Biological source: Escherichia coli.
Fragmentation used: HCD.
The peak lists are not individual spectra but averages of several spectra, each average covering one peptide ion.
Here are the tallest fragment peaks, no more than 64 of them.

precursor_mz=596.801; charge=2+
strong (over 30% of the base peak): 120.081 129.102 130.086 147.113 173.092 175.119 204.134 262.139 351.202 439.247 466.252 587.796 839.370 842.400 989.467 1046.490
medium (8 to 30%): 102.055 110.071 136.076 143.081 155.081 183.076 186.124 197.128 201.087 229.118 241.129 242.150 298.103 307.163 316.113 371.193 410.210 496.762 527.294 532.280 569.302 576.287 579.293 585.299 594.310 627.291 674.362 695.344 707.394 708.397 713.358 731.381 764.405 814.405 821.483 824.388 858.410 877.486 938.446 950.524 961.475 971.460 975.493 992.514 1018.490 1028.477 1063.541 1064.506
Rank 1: EADLRQEFGK (prob. 0.99)
Modified residues: none; Molecular formula: C51H81N15O18; Calculated mass: 1191.5884 Da; Bonds covered: 9 of 9
Assigned peaks: 102.06 a1; 120.08 imm F; 129.10 y1-H2O; 130.09 y1-NH3; 147.11 y1; 173.09 a2; 183.08 b2-H2O; 186.12 y2-H2O; 201.09 b2; 204.13 y2; 229.12 internal-DL; 298.10 b3-H2O; 316.11 b3; 351.20 y3; 439.25 y7++; 496.76 y8++; 527.29 internal-LRQE; 532.28 y9++; 585.30 b5; 587.80 precursor-H2O++; 695.34 b6-H2O; 713.36 b6; 764.41 y6; 814.41 a7; 824.39 b7-H2O; 842.40 b7; 877.49 y7; 961.48 a8; 971.46 b8-H2O; 975.49 y8-NH3; 989.47 b8; 992.51 y8; 1018.49 a9; 1028.48 b9-H2O; 1046.49 b9